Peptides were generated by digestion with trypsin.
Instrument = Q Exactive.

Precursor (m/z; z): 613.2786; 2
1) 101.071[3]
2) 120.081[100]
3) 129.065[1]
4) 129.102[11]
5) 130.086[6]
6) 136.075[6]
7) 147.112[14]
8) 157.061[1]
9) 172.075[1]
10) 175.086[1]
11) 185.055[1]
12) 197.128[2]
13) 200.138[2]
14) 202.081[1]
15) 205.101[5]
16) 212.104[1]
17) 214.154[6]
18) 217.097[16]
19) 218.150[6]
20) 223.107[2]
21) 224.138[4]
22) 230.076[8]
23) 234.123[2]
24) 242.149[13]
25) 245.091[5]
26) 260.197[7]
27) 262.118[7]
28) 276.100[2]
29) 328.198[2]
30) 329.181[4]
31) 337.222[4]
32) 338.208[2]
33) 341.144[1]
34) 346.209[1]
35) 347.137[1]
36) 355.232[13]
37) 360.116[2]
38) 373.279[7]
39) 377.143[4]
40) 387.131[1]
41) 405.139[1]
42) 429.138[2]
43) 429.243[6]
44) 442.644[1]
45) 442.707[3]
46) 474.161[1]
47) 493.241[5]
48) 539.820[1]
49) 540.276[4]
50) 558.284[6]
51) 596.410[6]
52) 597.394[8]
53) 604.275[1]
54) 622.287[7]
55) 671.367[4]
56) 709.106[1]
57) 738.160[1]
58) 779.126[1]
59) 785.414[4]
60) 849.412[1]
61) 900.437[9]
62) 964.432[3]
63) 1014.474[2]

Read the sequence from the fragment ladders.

A precursor at m/z 613.2786 with charge 2+ means a neutral mass of 1224.543 Da.

Reading the y ions from the C-terminus, with water plus a proton (19.018) as the start:
y1 147.112: +128.094 = K
y2 218.150: +71.038 = A
y3 346.209: +128.059 = Q
y4 493.241: +147.032 = M(+15.99)
y5 622.287: +129.046 = E
y7 849.412: +227.125 = possibly A + R, or L/I + N, or Q + V (order not shown)
y8 964.432: +115.020 = D
The gap from the last y ion to the whole peptide (MH+) is 261.12, which corresponds to possibly F + N (order not shown)

Take a proton (1.007) as the start and read the b series from the N-terminus:
b2 262.118: +261.111 = possibly F + N (order not shown)
b3 377.143: +115.025 = D
b5 604.275: +227.132 = possibly A + R, or L/I + N, or Q + V (order not shown)

Combined: (261.111 Da)D(227.132 Da)EM[+15.9949]QAK. These steps give only the mass of each gap.

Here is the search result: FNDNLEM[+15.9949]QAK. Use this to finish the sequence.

FN accounts for the 261.111 gap (calc. 261.111).
NL accounts for the 227.132 gap (calc. 227.127).
The peptide's calculated mass is 1224.544 Da.

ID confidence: 99%
Fragment assignments: imm(Q) = 101.071 | imm(F) = 120.081 | y1-H2O = 129.102 | y1-NH3 = 130.086 | y1 = 147.112 | y2-H2O = 200.138 | ND-CO internal = 202.081 | y2 = 218.150 | ND internal = 230.076 | a2 = 234.123 | b2-NH3 = 245.091 | b2 = 262.118 | M[+15.9949]Q internal = 276.100 | y3-H2O = 328.198 | y3-NH3 = 329.181 | y3 = 346.209 | M[+15.9949]QA internal = 347.137 | b3-NH3 = 360.116 | b3 = 377.143 | y4-CH4SO = 429.243 | b4-NH3 = 474.161 | y4 = 493.241 | y5-CH4SO = 558.284 | b5 = 604.275 | y5 = 622.287 | y6-CH4SO = 671.367 | y7-CH4SO = 785.414 | y7 = 849.412 | y8-CH4SO = 900.437 | y8 = 964.432